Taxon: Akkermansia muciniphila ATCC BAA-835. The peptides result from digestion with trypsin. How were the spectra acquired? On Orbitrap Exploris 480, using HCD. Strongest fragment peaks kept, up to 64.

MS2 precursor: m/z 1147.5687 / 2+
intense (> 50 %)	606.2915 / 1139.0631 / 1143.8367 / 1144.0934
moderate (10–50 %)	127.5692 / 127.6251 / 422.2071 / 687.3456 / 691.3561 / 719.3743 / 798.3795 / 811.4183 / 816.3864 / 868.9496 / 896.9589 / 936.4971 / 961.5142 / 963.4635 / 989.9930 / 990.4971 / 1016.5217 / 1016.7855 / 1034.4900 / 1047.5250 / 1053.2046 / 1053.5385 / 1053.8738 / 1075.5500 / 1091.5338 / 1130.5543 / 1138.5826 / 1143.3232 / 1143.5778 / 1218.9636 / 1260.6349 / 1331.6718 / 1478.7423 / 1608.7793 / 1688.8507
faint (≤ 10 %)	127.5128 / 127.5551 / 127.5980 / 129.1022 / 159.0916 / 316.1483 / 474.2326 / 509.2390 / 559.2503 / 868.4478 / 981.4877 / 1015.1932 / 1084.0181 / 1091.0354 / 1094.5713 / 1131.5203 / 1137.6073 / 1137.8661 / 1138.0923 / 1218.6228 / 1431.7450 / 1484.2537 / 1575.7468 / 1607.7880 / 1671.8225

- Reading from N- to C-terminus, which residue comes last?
  It is lysine (K).

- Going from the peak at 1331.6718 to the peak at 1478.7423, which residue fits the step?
  They sit 147.0705 apart, and that matches phenylalanine (F) (residue mass 147.0684).

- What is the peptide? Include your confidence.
  ISDWGKEFAGQNGGKLPSSGMK
Posterior probability: 99%
Alternatives: -

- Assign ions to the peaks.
  129.1022 y1-H2O, 159.0916 imm. W, 316.1483 b3, 422.2071 y4, 509.2390 y5, 559.2503 b5, 606.2915 y6, 687.3456 b6, 719.3743 y7, 798.3795 b7-H2O, 816.3864 b7, 868.4478 y17++, 868.9496 y17++ isotope, 896.9589 y18++, 961.5142 y10, 963.4635 b8, 981.4877 y19-NH3++, 989.9930 y19++, 990.4971 y19++ isotope, 1034.4900 b9, 1075.5500 y11, 1091.0354 y21++, 1091.5338 y21++ isotope, 1139.0631 precursor-NH3++, 1260.6349 y13, 1331.6718 y14, 1478.7423 y15, 1575.7468 b15, 1607.7880 y16, 1608.7793 y16 isotope, 1671.8225 b16-NH3, 1688.8507 b16

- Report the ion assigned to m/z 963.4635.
  m/z 963.4635 = b8; the first 8 residues (ISDWGKEF), charge 1+.

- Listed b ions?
  b3, b5, b6, b7, b8, b9, b15 and b16.

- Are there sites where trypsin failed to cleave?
  Yes; the enzyme missed 2, after K6 and K15.

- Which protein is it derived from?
  Prepilin-type N-terminal cleavage/methylation domain-containing protein (Amuc_0563, B2UPC3), residues 55 to 76.